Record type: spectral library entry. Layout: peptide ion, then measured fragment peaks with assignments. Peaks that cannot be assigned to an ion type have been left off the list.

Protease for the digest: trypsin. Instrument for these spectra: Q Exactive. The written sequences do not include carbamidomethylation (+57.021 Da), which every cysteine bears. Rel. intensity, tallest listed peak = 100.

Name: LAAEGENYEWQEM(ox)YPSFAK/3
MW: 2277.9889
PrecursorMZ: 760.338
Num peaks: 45
101.0709 9 imm Q
102.0556 20 imm E
120.0816 16 imm F
129.1028 13 y1-H2O
130.0865 10 y1-NH3
136.0762 62 imm Y
143.0817 4 AA internal
147.1133 18 y1
157.0977 6 PS-CO internal
157.1338 29 a2
159.0922 100 imm W
167.0821 12 PS-H2O internal
173.0927 5 AE-CO internal
185.0933 7 PS internal
185.1290 38 b2
187.0715 9 EG internal
201.0874 10 AE internal
218.1502 17 y2
240.0981 4 QE-H2O internal
250.1193 6 NY-CO internal
256.1660 10 b3
258.1089 12 QE internal
278.1151 6 NY internal
293.1133 7 YE internal
301.1152 10 GEN internal
314.1479 9 PSF-H2O internal
315.1472 6 WQ internal
332.1605 11 PSF internal
365.2196 16 y3
403.1990 12 PSFA internal
407.1572 7 ENY internal
452.2507 10 y4
464.1791 4 GENY internal
531.2921 5 y5-H2O
549.3049 82 y5
571.2740 4 b6
685.3156 4 b7
712.3669 21 y6
795.4020 9 y7-CH4SO
848.3736 4 b8
859.4031 10 y7
977.4131 7 b9
988.4506 15 y8
1099.4678 9 y9-NH3
1302.5750 5 y10
Reliability: 99%

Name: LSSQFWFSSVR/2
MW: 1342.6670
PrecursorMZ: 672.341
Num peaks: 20
101.0706 18 imm Q
112.0876 8 imm R-NH3
120.0813 43 imm F
173.1290 21 a2
175.1200 44 y1
183.1136 11 b2-H2O
201.1240 26 b2
257.1608 7 y2-NH3
270.1448 7 b3-H2O
303.1321 7 SSQ internal
361.2218 5 y3
363.1675 4 SQF internal
431.2245 7 y4-NH3
448.2548 29 y4
595.3211 71 y5
781.4022 91 y6
928.4697 100 y7
1039.4987 8 y8-NH3
1056.5271 9 y8
1143.5613 19 y9
Reliability: 99%